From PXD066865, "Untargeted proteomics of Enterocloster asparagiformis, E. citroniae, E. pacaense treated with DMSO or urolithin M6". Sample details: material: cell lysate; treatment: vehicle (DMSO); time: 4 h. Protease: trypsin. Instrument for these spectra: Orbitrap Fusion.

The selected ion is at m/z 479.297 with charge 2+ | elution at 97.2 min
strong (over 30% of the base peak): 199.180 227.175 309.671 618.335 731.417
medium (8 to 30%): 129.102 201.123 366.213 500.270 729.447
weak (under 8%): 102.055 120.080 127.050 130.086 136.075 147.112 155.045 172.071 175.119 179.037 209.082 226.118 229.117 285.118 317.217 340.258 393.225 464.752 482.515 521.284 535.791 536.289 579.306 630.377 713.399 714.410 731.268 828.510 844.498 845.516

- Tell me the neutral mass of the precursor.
  956.579 Da, calculated as (m/z − 1.00728) × 2.

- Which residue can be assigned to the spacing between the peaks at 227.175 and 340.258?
  The gap is 113.083, which matches leucine or isoleucine (L/I), residue mass 113.084.

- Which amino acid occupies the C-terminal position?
  Arginine, written R.

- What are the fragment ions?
  m/z 175.119: y_1
m/z 393.225: y_3
m/z 521.284: y_4
m/z 618.335: y_5
m/z 309.671: y_5++
m/z 731.417: y_6
m/z 366.213: y_6++
m/z 844.498: y_7
m/z 227.175: b_2
m/z 340.258: b_3
m/z 199.180: a_2
m/z 226.118: PQ internal
m/z 120.080: imm F

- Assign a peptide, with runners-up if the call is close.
  IILPQAFR
Confidence: 99%

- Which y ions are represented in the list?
  y1, y3, y4, y5, y6 and y7.